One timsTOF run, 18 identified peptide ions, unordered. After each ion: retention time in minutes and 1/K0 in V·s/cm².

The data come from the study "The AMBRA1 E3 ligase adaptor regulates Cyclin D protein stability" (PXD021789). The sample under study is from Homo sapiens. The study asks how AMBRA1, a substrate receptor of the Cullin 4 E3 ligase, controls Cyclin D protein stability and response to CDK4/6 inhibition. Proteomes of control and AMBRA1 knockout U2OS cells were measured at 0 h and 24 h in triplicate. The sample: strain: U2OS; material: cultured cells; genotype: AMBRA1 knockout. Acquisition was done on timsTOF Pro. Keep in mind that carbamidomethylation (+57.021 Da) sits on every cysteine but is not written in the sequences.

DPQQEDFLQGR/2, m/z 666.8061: 14.2 min, 1/K0 0.958
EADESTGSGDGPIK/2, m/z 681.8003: 4.6 min, 1/K0 0.949
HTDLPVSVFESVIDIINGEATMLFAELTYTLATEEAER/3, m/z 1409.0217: 47.3 min, 1/K0 1.253
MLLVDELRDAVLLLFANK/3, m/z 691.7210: 47.0 min, 1/K0 0.966
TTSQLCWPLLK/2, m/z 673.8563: 25.2 min, 1/K0 0.978
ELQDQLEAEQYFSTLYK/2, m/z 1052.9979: 28.1 min, 1/K0 1.206
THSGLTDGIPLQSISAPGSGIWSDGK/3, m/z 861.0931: 26.5 min, 1/K0 0.985
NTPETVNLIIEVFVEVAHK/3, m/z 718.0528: 43.8 min, 1/K0 0.966
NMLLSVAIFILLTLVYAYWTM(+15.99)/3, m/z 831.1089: 48.0 min, 1/K0 1.088
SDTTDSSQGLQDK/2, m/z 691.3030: 0.1 min, 1/K0 0.947
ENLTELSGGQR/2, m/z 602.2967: 10.8 min, 1/K0 0.903
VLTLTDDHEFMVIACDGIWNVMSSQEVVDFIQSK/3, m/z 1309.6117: 43.2 min, 1/K0 1.184
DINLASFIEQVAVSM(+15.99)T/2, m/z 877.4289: 42.1 min, 1/K0 1.095
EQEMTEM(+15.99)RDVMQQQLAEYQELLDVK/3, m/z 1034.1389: 32.3 min, 1/K0 1.074
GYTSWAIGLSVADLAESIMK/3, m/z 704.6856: 42.8 min, 1/K0 0.954
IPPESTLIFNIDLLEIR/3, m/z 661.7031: 38.8 min, 1/K0 0.914
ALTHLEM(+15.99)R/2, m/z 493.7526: 4.4 min, 1/K0 0.860
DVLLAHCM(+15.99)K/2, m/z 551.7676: 15.2 min, 1/K0 0.912